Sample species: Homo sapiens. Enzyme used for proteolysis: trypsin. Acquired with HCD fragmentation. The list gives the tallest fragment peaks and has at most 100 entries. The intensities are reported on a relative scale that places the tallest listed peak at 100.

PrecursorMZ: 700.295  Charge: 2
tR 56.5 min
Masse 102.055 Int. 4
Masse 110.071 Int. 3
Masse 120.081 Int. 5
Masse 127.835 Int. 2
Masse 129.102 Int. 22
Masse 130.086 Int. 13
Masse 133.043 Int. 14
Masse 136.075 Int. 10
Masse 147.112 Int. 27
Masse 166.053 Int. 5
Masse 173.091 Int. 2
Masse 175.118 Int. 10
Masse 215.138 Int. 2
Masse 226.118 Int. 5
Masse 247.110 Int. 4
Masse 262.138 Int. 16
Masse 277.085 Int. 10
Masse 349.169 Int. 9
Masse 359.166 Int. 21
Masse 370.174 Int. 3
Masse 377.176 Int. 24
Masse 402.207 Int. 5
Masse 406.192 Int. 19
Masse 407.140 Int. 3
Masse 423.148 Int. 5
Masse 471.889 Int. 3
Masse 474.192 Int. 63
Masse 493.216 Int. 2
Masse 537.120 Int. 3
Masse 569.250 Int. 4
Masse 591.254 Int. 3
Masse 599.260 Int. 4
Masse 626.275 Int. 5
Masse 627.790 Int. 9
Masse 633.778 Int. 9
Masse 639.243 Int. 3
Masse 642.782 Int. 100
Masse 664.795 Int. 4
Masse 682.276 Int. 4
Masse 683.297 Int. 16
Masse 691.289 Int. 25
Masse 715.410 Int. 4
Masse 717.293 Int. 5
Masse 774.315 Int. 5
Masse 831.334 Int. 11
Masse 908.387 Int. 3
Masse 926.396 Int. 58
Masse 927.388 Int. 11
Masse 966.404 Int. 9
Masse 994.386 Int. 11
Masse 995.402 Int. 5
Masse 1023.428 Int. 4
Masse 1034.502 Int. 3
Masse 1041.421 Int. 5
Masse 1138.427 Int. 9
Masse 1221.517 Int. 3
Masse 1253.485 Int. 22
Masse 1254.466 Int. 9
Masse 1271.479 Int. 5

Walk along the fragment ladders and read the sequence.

Precursor: m/z 700.295; charge: 2+; neutral mass: 1398.575 Da.

The y-ion series, read from the C-terminus, with a start of 19.018 (water plus a proton):
y1 147.112: +128.094 = K
y2 262.138: +115.026 = D
y3 349.169: +87.031 = S
y4 406.192: +57.023 = G
y5 569.250: +163.058 = Y
y6 626.275: +57.025 = G
y7 683.297: +57.022 = G
y9 926.396: +243.099 = a gap that may be D + Q, or E + N, or G + W (this step gives no order)
y10 1041.421: +115.025 = D
Difference between MH+ and the last y ion: 358.16 = a gap that this step does not resolve

b series read N-terminus first; origin at a proton (1.007):
b(n) 359.166: +358.159 = a gap that this step does not resolve
b(n) 474.192: +115.026 = D
b(n) 717.293: +243.101 = a gap that may be D + Q, or E + N, or G + W (this step gives no order)
b(n) 774.315: +57.022 = G
b(n) 831.334: +57.019 = G
b(n) 994.386: +163.052 = Y
b(n) 1253.485: +259.099 = a gap that may be C(+57.02) + V, or M + Q (this step gives no order)
Taking water and the last b ion from MH+ leaves 128.09 = K

These steps get as far as <gap 358.159>D<gap 243.101>GGYGSDK, leaving the gaps open.

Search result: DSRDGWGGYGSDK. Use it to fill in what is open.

358.159 = DSR (calculated 358.160)
243.101 = GW (calculated 243.101)
Calculated mass 1398.580 Da; observed 1398.575 Da.

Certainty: 0.99
Ion assignments:
642.782  y(12)^2
474.192  b(4)
926.396  y(9)
147.112  y(1)
691.289  precursor-18^2
129.102  y(1)-18
1253.485  b(12)
359.166  b(3)
406.192  y(4)
683.297  y(7)
262.138  y(2)
130.086  y(1)-17
831.334  b(8)
994.386  b(9)
136.075  imm Y
349.169  y(3)
966.404  a(9)
633.778  y(12)-18^2
717.293  b(6)
1041.421  y(10)
774.315  b(7)
626.275  y(6)
423.148  YGSD internal
569.250  y(5)
599.260  y(11)^2
908.387  y(9)-18